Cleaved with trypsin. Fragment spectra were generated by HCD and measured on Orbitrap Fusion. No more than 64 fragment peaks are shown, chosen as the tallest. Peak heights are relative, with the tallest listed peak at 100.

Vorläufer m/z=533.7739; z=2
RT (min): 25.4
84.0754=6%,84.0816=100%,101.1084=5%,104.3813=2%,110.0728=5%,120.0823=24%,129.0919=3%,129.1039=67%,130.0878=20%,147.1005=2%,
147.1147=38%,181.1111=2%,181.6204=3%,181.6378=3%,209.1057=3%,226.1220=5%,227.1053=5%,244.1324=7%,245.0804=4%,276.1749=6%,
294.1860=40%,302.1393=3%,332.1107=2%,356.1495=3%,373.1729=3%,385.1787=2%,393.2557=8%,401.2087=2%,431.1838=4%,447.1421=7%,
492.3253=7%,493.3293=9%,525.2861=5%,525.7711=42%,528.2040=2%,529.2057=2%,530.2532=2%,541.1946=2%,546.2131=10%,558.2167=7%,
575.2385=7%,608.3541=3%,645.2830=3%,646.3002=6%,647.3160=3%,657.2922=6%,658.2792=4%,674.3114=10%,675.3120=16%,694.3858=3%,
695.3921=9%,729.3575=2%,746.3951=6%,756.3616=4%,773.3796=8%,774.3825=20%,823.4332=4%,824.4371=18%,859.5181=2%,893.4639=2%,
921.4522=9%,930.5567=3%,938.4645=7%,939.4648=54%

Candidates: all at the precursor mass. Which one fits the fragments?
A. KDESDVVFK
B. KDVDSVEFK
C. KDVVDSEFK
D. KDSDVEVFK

Result: A, KDESDVVFK. The b and y ion matches total 12 for A, 6 for B, 6 for C and 8 for D.

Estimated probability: 99%
Identified fragments: immonium K-NH3 = 84.08 | a1 = 101.11 | immonium F = 120.08 | y1-H2O = 129.10 | y1-NH3 = 130.09 | y1 = 147.11 | b2-H2O = 226.12 | b2-NH3 = 227.11 | b2 = 244.13 | y2-H2O = 276.17 | y2 = 294.19 | int SDV = 302.14 | b3-NH3 = 356.15 | b3 = 373.17 | y3 = 393.26 | int SDVV = 401.21 | int ESDV = 431.18 | int DESD = 447.14 | y4 = 492.33 | b5-NH3 = 558.22 | b5 = 575.24 | b6 = 674.31 | y6 = 694.39 | b7 = 773.38 | y7 = 823.43 | y8 = 938.46